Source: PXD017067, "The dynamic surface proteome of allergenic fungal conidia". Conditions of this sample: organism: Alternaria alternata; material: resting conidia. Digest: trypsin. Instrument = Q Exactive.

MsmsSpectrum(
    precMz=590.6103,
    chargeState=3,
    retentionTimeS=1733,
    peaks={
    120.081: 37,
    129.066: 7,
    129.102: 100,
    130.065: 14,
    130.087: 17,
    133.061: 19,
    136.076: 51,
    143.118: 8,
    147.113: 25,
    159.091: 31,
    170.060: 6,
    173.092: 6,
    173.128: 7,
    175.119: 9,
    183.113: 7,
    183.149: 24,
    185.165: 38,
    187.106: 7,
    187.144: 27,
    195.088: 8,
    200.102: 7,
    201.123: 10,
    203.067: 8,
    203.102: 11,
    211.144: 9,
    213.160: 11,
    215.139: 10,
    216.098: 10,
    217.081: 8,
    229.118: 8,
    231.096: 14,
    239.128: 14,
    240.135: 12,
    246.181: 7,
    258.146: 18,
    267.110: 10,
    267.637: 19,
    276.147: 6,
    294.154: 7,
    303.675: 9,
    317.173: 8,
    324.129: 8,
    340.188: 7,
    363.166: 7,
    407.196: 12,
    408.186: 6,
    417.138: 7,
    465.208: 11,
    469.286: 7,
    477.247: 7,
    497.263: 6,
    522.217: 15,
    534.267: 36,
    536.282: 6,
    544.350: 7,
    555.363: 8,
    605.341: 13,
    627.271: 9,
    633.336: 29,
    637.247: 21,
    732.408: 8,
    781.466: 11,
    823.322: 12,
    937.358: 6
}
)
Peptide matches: {"PIEHGVVTNWDDMEK": "secure, 99%"}
Calculated mass: 1768.8090 Da | Share of listed intensity explained: 49% | Cleavages seen: 12 of 14 | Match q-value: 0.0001 | Measured neutral mass: 1768.809 Da
Fragment matches:
  147.113 y1
  407.196 y3
  522.217 y4
  637.247 y5
  823.322 y6
  937.358 y7
  211.144 b2
  340.188 b3
  477.247 b4
  239.128 b4++
  534.267 b5
  267.637 b5++
  633.336 b6
  317.173 b6++
  732.408 b7
  129.102 y1-H2O
  130.087 y1-NH3
  258.146 y2-H2O
  183.149 a2
  605.341 a6
  294.154 HGV internal
  324.129 EHG internal
  417.138 WDD internal
  159.091 imm. W